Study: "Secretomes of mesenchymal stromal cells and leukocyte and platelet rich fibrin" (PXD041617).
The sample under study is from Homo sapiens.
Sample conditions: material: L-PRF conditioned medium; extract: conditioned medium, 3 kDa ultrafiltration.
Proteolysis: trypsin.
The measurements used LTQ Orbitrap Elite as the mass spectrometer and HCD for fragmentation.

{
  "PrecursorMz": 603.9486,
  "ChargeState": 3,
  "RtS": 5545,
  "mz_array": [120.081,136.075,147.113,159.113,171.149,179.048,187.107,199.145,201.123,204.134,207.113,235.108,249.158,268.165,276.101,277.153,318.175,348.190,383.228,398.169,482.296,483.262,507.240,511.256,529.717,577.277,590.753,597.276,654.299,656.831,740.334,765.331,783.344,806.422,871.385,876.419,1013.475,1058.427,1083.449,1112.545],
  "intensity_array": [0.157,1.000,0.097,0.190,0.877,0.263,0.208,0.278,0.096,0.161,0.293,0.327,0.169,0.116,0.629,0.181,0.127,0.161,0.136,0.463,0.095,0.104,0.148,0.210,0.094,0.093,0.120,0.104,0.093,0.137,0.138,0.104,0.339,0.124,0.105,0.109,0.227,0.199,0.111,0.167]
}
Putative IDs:
1) YAYLLQPSQFHGEPC[Carbamidomethyl] (85%)
Mods: carbamidomethylation on C15 | Calculated monoisotopic mass: 1808.8192 Da | Mass error: +2.6 ppm | Matched intensity: 51% | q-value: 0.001 | Source protein: Complement component C8 beta chain (C8B, P07358) | Residues: 86-100 | Taxon: Homo sapiens | Observed mass: 1808.824 Da | Termini: one end was not made by the enzyme | Residues whose order the peaks leave open: Y1-A2, L5-Q6, P7-E13
Marked peaks: immonium F at 120.08, immonium Y at 136.08, y1+ at 179.05, a2+ at 207.11, b2+ at 235.11, int. YL-CO at 249.16, y2+ at 276.10, int. YL at 277.15, int. AYL at 348.19, b3+ at 398.17, a4+ at 483.26, b4+ at 511.26, y9++ at 529.72, int. PSQFH at 597.28, int. PSQFHG at 654.30, y9+ at 1058.43